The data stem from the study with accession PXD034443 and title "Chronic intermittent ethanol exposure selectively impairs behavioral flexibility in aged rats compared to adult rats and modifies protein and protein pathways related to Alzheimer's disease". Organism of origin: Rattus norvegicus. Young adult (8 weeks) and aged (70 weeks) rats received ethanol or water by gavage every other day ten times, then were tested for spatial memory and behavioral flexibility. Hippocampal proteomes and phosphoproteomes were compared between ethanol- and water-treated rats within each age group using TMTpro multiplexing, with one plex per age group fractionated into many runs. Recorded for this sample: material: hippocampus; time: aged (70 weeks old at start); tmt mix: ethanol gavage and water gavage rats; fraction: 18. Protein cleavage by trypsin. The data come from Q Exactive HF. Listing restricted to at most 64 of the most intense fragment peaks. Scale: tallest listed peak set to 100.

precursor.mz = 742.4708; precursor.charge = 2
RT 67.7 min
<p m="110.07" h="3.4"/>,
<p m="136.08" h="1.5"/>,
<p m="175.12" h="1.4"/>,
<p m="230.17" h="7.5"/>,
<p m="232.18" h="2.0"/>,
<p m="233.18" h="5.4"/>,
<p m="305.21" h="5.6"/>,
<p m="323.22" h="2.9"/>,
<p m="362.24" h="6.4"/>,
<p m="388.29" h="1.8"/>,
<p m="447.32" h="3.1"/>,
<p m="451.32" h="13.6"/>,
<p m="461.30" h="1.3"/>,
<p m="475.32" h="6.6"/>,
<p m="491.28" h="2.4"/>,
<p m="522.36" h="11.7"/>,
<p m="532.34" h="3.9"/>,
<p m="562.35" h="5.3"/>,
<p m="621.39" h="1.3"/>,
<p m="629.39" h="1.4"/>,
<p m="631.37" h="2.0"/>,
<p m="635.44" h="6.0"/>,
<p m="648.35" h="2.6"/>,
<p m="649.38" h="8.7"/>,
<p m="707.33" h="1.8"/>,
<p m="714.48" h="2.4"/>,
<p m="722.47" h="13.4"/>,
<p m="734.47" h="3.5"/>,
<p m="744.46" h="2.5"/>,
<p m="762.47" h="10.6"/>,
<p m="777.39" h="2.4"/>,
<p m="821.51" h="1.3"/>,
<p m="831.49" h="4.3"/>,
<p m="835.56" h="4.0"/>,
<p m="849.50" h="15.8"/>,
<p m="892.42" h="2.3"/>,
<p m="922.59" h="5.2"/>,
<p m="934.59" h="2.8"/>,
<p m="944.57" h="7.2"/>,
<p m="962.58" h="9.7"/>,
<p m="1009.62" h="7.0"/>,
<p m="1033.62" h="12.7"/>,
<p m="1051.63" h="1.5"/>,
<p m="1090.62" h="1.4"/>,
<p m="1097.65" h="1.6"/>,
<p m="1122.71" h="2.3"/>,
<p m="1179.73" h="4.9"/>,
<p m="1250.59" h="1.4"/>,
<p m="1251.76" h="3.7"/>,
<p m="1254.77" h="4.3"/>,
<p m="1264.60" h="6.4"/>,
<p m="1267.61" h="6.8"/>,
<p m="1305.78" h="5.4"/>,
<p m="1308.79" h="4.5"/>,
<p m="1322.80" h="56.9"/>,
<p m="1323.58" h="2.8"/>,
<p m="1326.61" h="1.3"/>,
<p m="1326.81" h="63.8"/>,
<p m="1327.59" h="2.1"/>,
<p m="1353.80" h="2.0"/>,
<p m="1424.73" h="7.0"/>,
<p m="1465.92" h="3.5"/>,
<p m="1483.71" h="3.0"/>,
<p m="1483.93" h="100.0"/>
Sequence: (+304.21)-GLSSLSLAK(+304.21) (99%)
PTMs: a TMTpro tag on the N-terminus and a TMTpro tag on K9
Calculated monoisotopic mass: 1482.9267 Da
Explained intensity: 54%
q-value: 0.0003
Measured neutral mass: 1482.927 Da
Order taken from the database: none
Fragment matches: {"451.32": "y1", "522.36": "y2", "635.44": "y3", "722.47": "y4", "835.56": "y5", "922.59": "y6", "1009.62": "y7", "1122.71": "y8", "362.24": "b1", "475.32": "b2", "562.35": "b3", "649.38": "b4", "762.47": "b5", "849.50": "b6", "962.58": "b7", "1033.62": "b8", "631.37": "b4-H2O", "744.46": "b5-H2O", "831.49": "b6-H2O", "944.57": "b7-H2O", "447.32": "a2", "621.39": "a4", "734.47": "a5", "821.51": "a6", "934.59": "a7", "1483.93": "parent", "305.21": "tag ion"}